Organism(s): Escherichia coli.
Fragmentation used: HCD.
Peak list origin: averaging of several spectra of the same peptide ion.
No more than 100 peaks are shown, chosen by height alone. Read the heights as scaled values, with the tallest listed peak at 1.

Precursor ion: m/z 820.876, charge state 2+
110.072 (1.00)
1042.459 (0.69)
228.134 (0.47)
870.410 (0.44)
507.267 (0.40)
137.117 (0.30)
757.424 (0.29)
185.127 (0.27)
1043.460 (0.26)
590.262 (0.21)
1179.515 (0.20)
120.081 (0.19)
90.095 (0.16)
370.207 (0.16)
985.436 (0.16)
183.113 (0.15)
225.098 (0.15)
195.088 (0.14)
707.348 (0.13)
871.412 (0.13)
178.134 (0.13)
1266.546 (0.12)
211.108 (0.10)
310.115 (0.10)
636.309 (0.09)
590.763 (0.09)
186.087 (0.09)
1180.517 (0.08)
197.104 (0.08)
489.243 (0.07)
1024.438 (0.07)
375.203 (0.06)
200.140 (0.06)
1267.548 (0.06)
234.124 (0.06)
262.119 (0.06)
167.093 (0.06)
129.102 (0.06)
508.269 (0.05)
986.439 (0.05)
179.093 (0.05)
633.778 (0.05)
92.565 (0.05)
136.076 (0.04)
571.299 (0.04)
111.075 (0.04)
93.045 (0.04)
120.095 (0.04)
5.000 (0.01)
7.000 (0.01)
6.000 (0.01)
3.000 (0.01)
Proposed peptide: LNFSHGDYAEHGQR(+10.01)
Confidence: firm
Modifications: a heavy SILAC label on R14 | Calculated monoisotopic mass: 1639.7367 Da | Share of listed intensity explained: 81% | Source protein: Pyruvate kinase I (pykF, P0AD61) | Species: Escherichia coli
Matched peaks: immonium H 110.072; immonium H isotope 111.075; immonium F 120.081; immonium Y 136.076; HG-CO internal 167.093; y1 185.127; GQ internal 186.087; HG internal 195.088; SH-CO internal 197.104; a2 200.140; b2-NH3 211.108; SH internal 225.098; b2 228.134; NF-CO internal 234.124; NF internal 262.119; HGD internal 310.115; y3 370.207; b3 375.203; y4 507.267; y4 isotope 508.269; y10++ 590.262; y10++ isotope 590.763; y11++ 633.778; y5 636.309; y6 707.348; y7 870.410; y7 isotope 871.412; y8 985.436; y8 isotope 986.439; y9 1042.459; y9 isotope 1043.460; y10 1179.515; y10 isotope 1180.517; y11 1266.546; y11 isotope 1267.548